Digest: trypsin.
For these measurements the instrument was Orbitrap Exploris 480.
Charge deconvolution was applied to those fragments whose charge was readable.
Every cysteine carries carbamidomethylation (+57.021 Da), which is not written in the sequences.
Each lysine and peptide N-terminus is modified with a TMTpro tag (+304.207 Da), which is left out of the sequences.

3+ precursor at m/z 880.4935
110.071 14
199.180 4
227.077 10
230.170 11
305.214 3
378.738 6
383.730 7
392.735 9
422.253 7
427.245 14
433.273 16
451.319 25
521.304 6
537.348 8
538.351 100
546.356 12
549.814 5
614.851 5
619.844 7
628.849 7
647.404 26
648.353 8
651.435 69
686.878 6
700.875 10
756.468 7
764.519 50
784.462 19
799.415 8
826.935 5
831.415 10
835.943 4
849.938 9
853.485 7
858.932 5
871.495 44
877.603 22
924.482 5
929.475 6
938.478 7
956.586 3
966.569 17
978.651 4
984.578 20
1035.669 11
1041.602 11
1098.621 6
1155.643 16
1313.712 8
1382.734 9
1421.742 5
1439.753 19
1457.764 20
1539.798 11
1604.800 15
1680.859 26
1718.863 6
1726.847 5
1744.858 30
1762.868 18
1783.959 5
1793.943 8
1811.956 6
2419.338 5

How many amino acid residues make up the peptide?
21 residues in total.

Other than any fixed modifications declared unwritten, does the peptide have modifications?
Modified: yes (oxidation on M14).

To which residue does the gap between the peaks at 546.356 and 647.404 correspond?
Gap: 101.048 | Match: threonine (T) | Residue mass: 101.048

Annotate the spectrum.
110.071 = imm. H; 305.214 = tag ion; 383.730 = b(4)-H2O(2+); 392.735 = b(4)(2+); 427.245 = b(5)-H2O(2+); 433.273 = b(1); 451.319 = y(1); 521.304 = b(7)(2+); 538.351 = y(2); 546.356 = b(2); 549.814 = b(8)(2+); 619.844 = b(10)-H2O(2+); 628.849 = b(10)(2+); 647.404 = b(3); 648.353 = b(11)-H2O(2+); 651.435 = y(3); 700.875 = b(12)(2+); 756.468 = a(4); 764.519 = y(4); 784.462 = b(4); 831.415 = b(15)(2+); 853.485 = b(5)-H2O; 871.495 = b(5); 877.603 = y(5); 929.475 = b(17)-H2O(2+); 938.478 = b(17)(2+); 956.586 = a(6); 966.569 = b(6)-H2O; 978.651 = y(6); 984.578 = b(6); 1035.669 = y(7); 1041.602 = b(7); 1098.621 = b(8); 1155.643 = b(9); 1313.712 = b(11); 1382.734 = b(12)-H2O; 1439.753 = b(13)-H2O; 1457.764 = b(13); 1604.800 = b(14); 1744.858 = b(16)-H2O; 1762.868 = b(16); 1811.956 = b(17)-CH4SO

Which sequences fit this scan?
1) QLTHSLGGGTGSGM(ox)GTLLISK (high)

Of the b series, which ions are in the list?
b1, b2, b3, b4, b5, b6, b7, b8, b9, b10, b11, b12, b13, b14, b15, b16 and b17.